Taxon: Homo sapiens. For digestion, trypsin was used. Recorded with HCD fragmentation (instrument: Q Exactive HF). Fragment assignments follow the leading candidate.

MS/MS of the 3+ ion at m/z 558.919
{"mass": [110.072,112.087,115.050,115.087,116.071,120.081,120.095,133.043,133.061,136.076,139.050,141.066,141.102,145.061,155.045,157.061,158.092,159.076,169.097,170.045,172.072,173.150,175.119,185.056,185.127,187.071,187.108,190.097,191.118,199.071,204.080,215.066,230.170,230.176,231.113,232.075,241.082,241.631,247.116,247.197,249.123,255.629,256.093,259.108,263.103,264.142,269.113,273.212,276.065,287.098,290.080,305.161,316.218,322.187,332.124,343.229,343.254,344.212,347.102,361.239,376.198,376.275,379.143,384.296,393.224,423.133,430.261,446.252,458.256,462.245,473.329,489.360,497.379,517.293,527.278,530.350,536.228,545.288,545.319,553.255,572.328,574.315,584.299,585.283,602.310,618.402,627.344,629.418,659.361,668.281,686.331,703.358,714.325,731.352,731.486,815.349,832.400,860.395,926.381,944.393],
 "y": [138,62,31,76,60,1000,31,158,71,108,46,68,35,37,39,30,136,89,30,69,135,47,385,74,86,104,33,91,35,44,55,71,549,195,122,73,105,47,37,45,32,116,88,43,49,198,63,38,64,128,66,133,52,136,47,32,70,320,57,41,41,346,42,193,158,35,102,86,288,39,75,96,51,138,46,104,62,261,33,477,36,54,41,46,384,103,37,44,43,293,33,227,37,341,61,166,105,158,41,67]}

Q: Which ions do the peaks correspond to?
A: 175.12 -> y1, 322.19 -> y2, 393.22 -> y3, 553.26 -> y4, 668.28 -> y5, 815.35 -> y6, 944.39 -> y7, 344.21 -> b1, 458.26 -> b2, 545.29 -> b3, 602.31 -> b4, 731.35 -> b5, 860.40 -> b6, 158.09 -> y1-NH3, 305.16 -> y2-NH3, 376.20 -> y3-NH3, 536.23 -> y4-NH3, 926.38 -> y7-H2O, 527.28 -> b3-H2O, 584.30 -> b4-H2O, 585.28 -> b4-NH3, 714.33 -> b5-NH3, 316.22 -> a1, 430.26 -> a2, 517.29 -> a3, 574.32 -> a4, 703.36 -> a5, 832.40 -> a6, 145.06 -> internal-SG, 159.08 -> internal-GE-CO, 187.07 -> internal-GE, 204.08 -> internal-C[Carbamidomethyl]A-CO, 232.08 -> internal-C[Carbamidomethyl]A, 263.10 -> internal-FD, 276.07 -> internal-DC[Carbamidomethyl], 347.10 -> internal-DC[Carbamidomethyl]A, 379.14 -> internal-C[Carbamidomethyl]AF, 423.13 -> internal-FDC[Carbamidomethyl], 112.09 -> imm. R-NH3, 120.08 -> imm. F, 133.04 -> imm. C(cam), 230.17 -> intact tag

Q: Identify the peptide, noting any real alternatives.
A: [TMT6plex]-NNSGEEFDC[Carbamidomethyl]AFR, high

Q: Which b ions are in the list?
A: b1, b2, b3, b4, b5 and b6.

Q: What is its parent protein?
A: RNA cytosine C(5)-methyltransferase NSUN2 (NSUN2, Q08J23), residues 591 to 602.

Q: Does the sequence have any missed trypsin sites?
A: No.

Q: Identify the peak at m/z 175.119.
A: Ion y1 is the peak at m/z 175.119: the last residue (R), charge 1+.